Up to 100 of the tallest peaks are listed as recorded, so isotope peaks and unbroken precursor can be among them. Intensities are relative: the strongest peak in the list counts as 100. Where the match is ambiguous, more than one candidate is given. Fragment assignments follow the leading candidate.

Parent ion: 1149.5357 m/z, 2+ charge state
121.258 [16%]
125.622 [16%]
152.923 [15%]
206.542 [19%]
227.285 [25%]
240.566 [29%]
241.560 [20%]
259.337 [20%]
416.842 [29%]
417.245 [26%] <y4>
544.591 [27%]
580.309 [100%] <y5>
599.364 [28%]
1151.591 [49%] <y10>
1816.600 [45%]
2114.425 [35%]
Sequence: MEEAAQEQMVTEEVLYQAAK (0.60)

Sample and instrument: Organism: Candidatus Thiodictyon syntrophicum str. Cad16. Sample details: strain: Cad16T; genome: GCA_002813775.1; material: cells from in situ dialysis bag culture; medium: autotrophic Pfennig's medium II; setting: Lake Cadagno chemocline, in situ. Cleaved with trypsin. Fragment spectra were generated by HCD and measured on Q Exactive.